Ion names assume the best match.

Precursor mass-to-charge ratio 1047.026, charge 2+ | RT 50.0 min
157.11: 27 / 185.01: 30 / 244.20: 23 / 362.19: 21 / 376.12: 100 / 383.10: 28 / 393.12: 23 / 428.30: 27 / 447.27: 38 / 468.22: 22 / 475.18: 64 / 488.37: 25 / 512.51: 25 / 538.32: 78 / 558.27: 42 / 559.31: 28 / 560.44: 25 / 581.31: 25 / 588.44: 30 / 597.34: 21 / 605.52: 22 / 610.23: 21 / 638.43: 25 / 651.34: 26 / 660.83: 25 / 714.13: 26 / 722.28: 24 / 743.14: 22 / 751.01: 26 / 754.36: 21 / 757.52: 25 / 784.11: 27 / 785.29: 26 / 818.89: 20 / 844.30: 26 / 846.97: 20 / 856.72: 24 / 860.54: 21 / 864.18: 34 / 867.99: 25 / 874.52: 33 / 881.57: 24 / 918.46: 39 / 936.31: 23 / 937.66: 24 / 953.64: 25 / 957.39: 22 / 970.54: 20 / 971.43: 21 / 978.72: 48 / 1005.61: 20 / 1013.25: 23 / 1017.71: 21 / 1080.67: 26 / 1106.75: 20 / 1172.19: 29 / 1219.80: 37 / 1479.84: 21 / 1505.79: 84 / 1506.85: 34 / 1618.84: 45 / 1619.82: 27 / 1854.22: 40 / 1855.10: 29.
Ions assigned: 538.32 (y(4)), 651.34 (y(5) +I), 722.28 (y(6) +A), 918.46 (y(8) +PV), 1005.61 (y(9) +S), 1106.75 (y(10) +T), 1219.80 (y(11) +I), 610.23 (y(11)++), 1505.79 (y(14) +GND), 1618.84 (y(15) +L), 376.12 (b(3) +LDM(ox)), 475.18 (b(4) +V), 588.44 (b(5) +L), 874.52 (b(8) +GND), 970.54 (b(9)-NH3), 447.27 (a(4)), 1506.85 (y(14) iso1), 1619.82 (y(15) iso1)
First choice: LDM(ox)VLGNDITSPVAIKEFD [firm]
Matched intensity: 38%; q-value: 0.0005; Protein's organism: Ruminiclostridium cellulolyticum; Observed mass: 2092.037 Da; Peptide ends: one end was not made by the enzyme; Stretches of unproven order: L1-M3, G6-D8, P12-V13, K16-D19

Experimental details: Conditions of this sample: organism: Ruminiclostridium cellulolyticum + Desulfovibrio vulgaris + Methanospirillum hungatei + Methanosaeta concilii; strain: H10 + Hildenborough + JF-1 + GP6; material: cells (quad-culture cell pellet); medium: modified VM medium with 10 g/L cellulose. Proteolysis was carried out with trypsin. Spectra were acquired by HCD fragmentation; the instrument was LTQ Orbitrap Elite. MS2 resolution: low (0.5 m/z tolerance).